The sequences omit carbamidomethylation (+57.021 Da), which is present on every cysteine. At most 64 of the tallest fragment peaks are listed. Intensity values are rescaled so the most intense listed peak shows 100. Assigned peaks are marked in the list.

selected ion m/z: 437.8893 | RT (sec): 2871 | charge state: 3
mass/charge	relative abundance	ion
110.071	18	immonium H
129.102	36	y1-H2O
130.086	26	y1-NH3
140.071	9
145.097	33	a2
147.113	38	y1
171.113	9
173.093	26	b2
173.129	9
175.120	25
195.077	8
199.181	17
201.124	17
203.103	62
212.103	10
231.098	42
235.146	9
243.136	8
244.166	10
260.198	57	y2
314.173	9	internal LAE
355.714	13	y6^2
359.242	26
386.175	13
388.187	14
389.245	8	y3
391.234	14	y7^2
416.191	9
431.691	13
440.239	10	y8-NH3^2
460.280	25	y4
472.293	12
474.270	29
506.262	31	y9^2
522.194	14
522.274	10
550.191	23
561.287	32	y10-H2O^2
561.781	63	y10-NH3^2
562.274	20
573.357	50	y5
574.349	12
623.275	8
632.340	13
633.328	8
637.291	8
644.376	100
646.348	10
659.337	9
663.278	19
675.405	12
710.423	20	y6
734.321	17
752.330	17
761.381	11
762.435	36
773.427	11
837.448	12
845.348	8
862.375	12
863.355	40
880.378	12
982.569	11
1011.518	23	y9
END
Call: ATQDDAHLAELK
Confidence in the match: very high
Runners-up: none found
Modified residues: none; Elemental formula: C55H90N16O21; Theoretical neutral mass: 1310.6466 Da; Explained intensity: 40%; Bond coverage: 9 of 11; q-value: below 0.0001; Residues whose order the peaks leave open: A1-T2

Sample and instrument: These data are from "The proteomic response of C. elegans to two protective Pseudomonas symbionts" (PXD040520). Taxonomy: Caenorhabditis elegans. Sample conditions: material: whole body; genotype: wild type; treatment: Escherichia coli OP50 (control); time: 12 h post L4 (young adult); medium: peptone-free medium plates. The protease here was trypsin. Precursors were fragmented using HCD; instrument: Orbitrap Fusion Lumos.